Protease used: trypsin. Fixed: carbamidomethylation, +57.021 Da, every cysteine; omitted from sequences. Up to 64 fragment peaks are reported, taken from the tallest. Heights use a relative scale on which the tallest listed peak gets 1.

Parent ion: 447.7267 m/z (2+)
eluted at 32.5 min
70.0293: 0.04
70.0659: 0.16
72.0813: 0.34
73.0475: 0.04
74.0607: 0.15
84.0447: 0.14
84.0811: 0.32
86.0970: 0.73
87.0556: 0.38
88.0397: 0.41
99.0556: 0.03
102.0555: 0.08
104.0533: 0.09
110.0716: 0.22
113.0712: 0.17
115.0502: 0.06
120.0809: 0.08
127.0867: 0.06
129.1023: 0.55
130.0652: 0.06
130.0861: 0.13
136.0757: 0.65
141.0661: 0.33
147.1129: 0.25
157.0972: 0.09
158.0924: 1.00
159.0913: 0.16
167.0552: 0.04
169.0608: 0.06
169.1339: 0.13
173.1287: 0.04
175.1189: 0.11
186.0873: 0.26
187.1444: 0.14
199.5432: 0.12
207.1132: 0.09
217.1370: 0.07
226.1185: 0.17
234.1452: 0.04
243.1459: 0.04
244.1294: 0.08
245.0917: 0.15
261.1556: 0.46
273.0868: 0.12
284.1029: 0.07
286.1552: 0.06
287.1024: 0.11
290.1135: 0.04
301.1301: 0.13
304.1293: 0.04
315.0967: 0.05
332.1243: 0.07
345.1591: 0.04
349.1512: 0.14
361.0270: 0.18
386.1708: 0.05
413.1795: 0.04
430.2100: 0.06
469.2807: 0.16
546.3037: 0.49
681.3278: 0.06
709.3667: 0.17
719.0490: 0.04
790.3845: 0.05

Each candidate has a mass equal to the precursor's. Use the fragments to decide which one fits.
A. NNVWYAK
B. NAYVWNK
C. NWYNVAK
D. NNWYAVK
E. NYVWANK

NAYVWNK, option B.

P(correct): 0.98
Assignments:
* 147.1129 = y1
* 261.1556 = y2
* 546.3037 = y4
* 709.3667 = y5
* 186.0873 = b2
* 349.1512 = b3
* 129.1023 = y1-H2O
* 130.0861 = y1-NH3
* 243.1459 = y2-H2O
* 244.1294 = y2-NH3
* 169.0608 = b2-NH3
* 332.1243 = b3-NH3
* 430.2100 = b4-H2O
* 87.0556 = a1
* 158.0924 = a2
* 286.1552 = VW internal
* 301.1301 = WN internal
* 72.0813 = imm. V
* 84.0811 = imm. K-NH3
* 136.0757 = imm. Y
* 159.0913 = imm. W